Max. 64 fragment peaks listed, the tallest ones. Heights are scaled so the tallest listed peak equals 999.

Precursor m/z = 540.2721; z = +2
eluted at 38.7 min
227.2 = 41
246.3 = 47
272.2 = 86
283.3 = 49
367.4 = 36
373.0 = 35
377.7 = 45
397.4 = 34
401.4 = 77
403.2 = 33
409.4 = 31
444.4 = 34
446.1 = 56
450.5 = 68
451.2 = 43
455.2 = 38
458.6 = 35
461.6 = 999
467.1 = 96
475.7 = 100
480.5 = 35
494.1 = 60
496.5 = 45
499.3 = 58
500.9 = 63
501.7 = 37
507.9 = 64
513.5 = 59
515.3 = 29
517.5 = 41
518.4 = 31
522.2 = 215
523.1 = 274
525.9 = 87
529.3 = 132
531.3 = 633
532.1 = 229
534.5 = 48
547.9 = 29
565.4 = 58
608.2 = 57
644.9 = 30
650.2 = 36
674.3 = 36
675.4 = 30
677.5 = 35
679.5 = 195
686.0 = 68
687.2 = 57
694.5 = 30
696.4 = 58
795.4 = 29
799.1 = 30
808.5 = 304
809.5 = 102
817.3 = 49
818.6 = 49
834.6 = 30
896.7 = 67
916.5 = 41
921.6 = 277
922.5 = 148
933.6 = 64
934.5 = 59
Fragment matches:
246.3 y2+
450.5 y4+
565.4 y5+
679.5 y6+
808.5 y7+
921.6 y8+
461.6 y8++
272.2 b3+
401.4 b4+
515.3 b5+
834.6 b8+
933.6 b9+
916.5 b9-NH3+
531.3 parent-H2O++
809.5 y7+ isotope
922.5 y8+ isotope
Sequences that fit:
- SALQ(deam)NDGFVK	secure
Elemental formula: C47H74N12O17
Monoisotopic mass: 1078.5295 Da
Precursor error: +0.1 ppm
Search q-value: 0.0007
Neutral mass: 1078.530 Da
Residues the ladder does not order: S1-A2, G7-F8

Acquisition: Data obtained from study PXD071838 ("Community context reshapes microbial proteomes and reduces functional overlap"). The protein sample was treated with trypsin for digestion. Ions fragmented via CID. Fragments were measured at unit resolution, so match them within 0.5 m/z.